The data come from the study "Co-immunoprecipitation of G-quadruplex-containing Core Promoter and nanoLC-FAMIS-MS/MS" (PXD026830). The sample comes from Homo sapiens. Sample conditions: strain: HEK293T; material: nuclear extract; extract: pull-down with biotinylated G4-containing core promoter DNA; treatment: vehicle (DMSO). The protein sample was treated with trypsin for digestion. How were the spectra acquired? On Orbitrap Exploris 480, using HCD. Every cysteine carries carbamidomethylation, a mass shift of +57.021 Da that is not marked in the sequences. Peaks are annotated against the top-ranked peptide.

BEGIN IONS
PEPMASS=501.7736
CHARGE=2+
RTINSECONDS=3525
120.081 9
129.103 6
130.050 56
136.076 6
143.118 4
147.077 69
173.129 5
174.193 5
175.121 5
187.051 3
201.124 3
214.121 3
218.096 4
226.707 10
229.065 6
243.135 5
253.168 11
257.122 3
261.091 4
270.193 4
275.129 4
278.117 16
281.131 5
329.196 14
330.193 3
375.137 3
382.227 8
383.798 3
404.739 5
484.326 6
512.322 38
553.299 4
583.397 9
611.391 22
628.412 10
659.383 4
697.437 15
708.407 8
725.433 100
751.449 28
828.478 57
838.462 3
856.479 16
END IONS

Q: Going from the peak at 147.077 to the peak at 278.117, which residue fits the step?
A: The gap amounts to 131.040; the matching residue is methionine (M) at residue mass 131.040.

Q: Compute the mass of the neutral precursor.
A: Result 1001.533 Da; calc: (m/z − 1.00728) × 2.

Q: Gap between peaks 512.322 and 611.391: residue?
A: Subtraction gives 99.069, which matches the residue mass of valine (V) (99.068).

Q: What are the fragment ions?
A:
725.433	b6
147.077	y1
828.478	a7
130.050	y1-NH3
512.322	b4
611.391	b5
856.479	b7
278.117	y2
697.437	a6
253.168	b2-NH3
583.397	a5
708.407	b6-NH3
484.326	a4
243.135	internal LE
261.091	y2-NH3
270.193	b2
838.462	b7-H2O
214.121	internal VN
375.137	y3-NH3

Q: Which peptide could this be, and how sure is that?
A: LRLEVNMQ, 0.99

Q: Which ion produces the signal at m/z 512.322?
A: The annotation at m/z 512.322 is b4, which stands for the first 4 residues (LRLE), charge 1+.

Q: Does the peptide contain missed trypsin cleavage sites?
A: Cleavage was missed after R2, for a total of 1.

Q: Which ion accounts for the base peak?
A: m/z 725.433 corresponds to b6, i.e. the first 6 residues (LRLEVN), charge 1+.